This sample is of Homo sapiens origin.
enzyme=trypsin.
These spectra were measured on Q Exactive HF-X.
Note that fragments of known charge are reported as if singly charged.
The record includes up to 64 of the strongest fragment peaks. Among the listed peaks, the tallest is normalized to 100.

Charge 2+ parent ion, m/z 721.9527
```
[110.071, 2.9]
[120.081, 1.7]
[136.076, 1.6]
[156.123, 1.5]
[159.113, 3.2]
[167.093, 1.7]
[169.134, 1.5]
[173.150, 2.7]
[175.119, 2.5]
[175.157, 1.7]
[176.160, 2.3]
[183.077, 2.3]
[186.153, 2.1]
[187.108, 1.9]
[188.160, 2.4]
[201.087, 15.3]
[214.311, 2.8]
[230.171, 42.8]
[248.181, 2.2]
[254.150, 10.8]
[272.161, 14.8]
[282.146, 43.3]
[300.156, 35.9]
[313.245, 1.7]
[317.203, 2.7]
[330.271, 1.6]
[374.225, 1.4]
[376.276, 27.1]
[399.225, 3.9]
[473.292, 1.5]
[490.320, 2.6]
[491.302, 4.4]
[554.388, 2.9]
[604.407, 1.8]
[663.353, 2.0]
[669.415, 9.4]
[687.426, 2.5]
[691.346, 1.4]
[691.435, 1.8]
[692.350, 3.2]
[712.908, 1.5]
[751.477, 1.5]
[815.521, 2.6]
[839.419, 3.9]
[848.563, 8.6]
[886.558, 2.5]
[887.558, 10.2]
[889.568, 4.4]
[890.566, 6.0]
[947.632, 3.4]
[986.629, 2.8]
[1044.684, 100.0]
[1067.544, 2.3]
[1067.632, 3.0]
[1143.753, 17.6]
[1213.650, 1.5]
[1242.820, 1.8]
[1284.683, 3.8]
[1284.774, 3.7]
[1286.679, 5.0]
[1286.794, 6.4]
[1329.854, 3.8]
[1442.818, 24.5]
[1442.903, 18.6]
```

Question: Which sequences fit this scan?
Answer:
- (ac)-ASVVPVK(tmt)DK(tmt), confident

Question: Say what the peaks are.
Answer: y1+ = 376.276, y2+ = 491.302, y3+ = 848.563, y4+ = 947.632, y5+ = 1044.684, y6+ = 1143.753, y7+ = 1242.820, y8+ = 1329.854, b2+ = 201.087, b3+ = 300.156, b4+ = 399.225, b8+ = 1067.632, y2-H2O+ = 473.292, b2-H2O+ = 183.077, b3-H2O+ = 282.146, a3+ = 272.161, precursor+ = 1442.903, SV-CO internal = 159.113, SV internal = 187.108, PVK(tmt) internal = 554.388, PVK(tmt)D internal = 669.415, tag ion = 230.171

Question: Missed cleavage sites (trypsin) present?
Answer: 1, located after K7.

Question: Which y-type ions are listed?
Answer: y1, y2, y3, y4, y5, y6, y7 and y8.

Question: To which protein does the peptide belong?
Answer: Isoform 2 of ATP synthase F(0) complex subunit f, mitochondrial (ATP5MF, P56134-2), residues 2 to 10.

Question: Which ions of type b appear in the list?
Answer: b2, b3, b4 and b8.